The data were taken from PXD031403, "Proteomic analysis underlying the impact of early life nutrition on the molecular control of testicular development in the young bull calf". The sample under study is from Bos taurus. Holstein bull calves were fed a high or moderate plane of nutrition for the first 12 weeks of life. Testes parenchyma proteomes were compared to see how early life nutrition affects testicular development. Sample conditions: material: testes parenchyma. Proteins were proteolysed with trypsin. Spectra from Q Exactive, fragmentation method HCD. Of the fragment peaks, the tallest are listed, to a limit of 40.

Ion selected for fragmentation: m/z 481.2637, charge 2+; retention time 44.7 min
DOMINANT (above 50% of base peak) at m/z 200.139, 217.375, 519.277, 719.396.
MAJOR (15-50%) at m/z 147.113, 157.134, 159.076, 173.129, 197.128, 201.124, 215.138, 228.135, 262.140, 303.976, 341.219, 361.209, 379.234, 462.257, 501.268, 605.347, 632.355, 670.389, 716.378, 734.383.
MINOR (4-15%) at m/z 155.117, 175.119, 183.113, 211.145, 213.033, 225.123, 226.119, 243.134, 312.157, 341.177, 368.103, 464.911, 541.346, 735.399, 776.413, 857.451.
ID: ELSLGTVDK
Certainty: 0.99
Other candidates: none
Modified residues: none | Calculated mass: 960.5128 Da | Share of listed intensity explained: 38% | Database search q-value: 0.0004
Fragment matches:
* 147.11 = y1
* 262.14 = y2
* 361.21 = y3
* 462.26 = y4
* 519.28 = y5
* 632.36 = y6
* 719.40 = y7
* 243.13 = b2
* 501.27 = y5-H2O
* 225.12 = b2-H2O
* 312.16 = b3-H2O
* 215.14 = a2